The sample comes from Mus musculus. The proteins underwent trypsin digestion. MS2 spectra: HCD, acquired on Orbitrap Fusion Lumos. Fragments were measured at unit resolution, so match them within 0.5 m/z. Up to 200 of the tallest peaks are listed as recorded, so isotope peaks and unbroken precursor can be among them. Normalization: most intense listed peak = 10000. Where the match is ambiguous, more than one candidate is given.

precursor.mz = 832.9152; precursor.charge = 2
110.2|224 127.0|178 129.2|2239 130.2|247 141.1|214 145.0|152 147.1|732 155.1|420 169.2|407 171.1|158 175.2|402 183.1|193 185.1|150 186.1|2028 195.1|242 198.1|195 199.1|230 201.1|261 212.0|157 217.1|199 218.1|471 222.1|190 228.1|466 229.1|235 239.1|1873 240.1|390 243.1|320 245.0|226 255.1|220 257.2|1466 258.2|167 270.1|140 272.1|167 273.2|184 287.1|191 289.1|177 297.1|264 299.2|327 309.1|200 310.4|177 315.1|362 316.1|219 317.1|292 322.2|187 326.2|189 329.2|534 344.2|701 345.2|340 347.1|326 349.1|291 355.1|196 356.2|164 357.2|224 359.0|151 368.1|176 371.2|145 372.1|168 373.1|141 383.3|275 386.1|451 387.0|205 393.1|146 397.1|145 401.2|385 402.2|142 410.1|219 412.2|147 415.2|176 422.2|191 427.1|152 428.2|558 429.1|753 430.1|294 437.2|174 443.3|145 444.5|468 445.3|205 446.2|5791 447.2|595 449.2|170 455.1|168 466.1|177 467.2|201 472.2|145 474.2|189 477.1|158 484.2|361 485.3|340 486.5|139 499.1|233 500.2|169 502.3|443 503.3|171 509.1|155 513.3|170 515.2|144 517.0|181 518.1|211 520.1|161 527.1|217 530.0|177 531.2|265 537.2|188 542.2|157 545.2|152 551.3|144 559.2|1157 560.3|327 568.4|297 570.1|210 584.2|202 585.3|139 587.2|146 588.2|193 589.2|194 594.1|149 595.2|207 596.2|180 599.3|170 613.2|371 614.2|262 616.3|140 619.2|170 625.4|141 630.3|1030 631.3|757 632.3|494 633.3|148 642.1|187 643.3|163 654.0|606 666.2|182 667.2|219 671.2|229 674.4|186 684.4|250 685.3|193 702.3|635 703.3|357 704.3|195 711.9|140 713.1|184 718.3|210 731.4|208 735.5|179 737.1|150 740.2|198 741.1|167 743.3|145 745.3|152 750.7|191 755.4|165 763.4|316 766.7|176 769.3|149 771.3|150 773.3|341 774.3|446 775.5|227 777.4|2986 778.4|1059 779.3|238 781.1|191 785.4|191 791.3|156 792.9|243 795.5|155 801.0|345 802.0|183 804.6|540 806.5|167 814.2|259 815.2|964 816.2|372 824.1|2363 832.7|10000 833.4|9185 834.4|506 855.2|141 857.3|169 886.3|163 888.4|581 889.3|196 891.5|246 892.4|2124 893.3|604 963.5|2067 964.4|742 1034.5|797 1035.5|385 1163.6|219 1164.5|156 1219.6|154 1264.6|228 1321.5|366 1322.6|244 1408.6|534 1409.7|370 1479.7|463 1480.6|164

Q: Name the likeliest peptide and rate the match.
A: GKASGTEAADFALPSSR, almost certain

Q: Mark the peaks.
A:
169.2 → b2-NH3
175.2 → y1
186.1 → b2
239.1 → b3-H2O
257.2 → b3
326.2 → b4-H2O
344.2 → b4
349.1 → y3
401.2 → b5
402.2 → b5 M+1
428.2 → y4-H2O
429.1 → y4-NH3
430.1 → y4-NH3 M+1
446.2 → y4
447.2 → y4 M+1
474.2 → a6
484.2 → b6-H2O
502.3 → b6
503.3 → b6 M+1
559.2 → y5
560.3 → y5 M+1
630.3 → y6
702.3 → b8
703.3 → b8 M+1
773.3 → b9
777.4 → y7
778.4 → y7 M+1
804.6 → y16++
824.1 → parent-H2O++
888.4 → b10
889.3 → b10 M+1
892.4 → y8
893.3 → y8 M+1
963.5 → y9
964.4 → y9 M+1
1034.5 → y10
1163.6 → y11
1164.5 → y11 M+1
1219.6 → b13
1264.6 → y12
1408.6 → y14
1409.7 → y14 M+1
1479.7 → y15
1480.6 → y15 M+1

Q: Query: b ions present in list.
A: b2, b3, b4, b5, b6, b8, b9, b10 and b13.

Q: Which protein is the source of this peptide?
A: TP53-binding protein 1 (Tp53bp1, P70399), residues 1336 to 1352; number of other genes with the same peptide: 1.